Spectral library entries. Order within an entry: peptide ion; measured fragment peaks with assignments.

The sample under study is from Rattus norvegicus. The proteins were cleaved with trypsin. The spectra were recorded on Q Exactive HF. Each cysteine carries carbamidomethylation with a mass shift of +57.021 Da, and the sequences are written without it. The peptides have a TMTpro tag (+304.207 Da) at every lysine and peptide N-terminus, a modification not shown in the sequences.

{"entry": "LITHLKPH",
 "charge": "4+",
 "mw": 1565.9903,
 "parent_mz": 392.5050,
 "ions": [[110.071,100,"imm(H)"],[115.052,2],[116.070,1],[120.081,2],[136.076,1],[138.066,2,"y1-H2O"],[149.023,2],[156.077,47,"y1"],[166.061,4],[167.093,3],[175.119,1],[193.108,1],[195.087,3],[195.655,2],[207.124,5],[209.653,3],[210.151,2],[211.119,3,"int TH-CO"],[211.660,2],[212.158,3],[221.103,2,"int TH-H2O"],[222.087,2],[223.155,7,"int HL-CO"],[230.171,3],[233.180,3],[235.119,27,"y2-H2O"],[239.114,12,"int TH"],[248.194,2],[251.150,8,"int HL"],[253.129,43,"y2"],[262.173,2],[304.210,2],[304.230,2],[306.218,2],[322.241,1],[323.225,1],[334.187,2,"int ITH-H2O"],[352.198,8,"int ITH"],[364.251,3],[369.224,2],[374.272,2],[388.288,23],[390.303,21,"a1"],[405.314,2],[417.294,3],[418.298,82,"b1"],[440.280,2],[451.320,4],[461.304,22],[465.283,1,"int ITHL"],[503.387,3,"a2"],[518.398,1,"int LK-CO"],[529.366,3],[530.361,12,"int KP"],[531.383,26,"b2"],[541.341,7],[546.393,17,"int LK"],[548.373,1],[558.357,5],[574.388,4],[588.404,4],[588.441,1],[604.435,2,"a3"],[609.421,47],[614.419,10,"b3-H2O"],[626.419,2],[632.430,24,"b3"],[665.441,9],[667.420,1,"y3-H2O"],[671.441,2],[683.452,10,"int HLK"],[685.431,8,"y3"],[711.447,3],[723.485,2],[725.462,1],[729.418,3],[741.494,4,"a4"],[751.478,4,"b4-H2O"],[756.505,2],[769.488,11,"b4"],[775.437,1],[778.449,1],[783.490,16],[798.515,9,"y4"],[807.557,5],[876.486,1],[882.573,2,"b5"],[889.569,1],[897.583,4],[901.549,1],[935.574,17,"y5"],[958.572,1],[1018.611,2,"y6-H2O"],[1036.622,8,"y6"],[1149.705,2,"y7"],[1154.733,2],[1158.752,1],[1314.874,5,"b6"],[1520.990,1],[1548.986,2]]}
Assignment confidence: high, 99%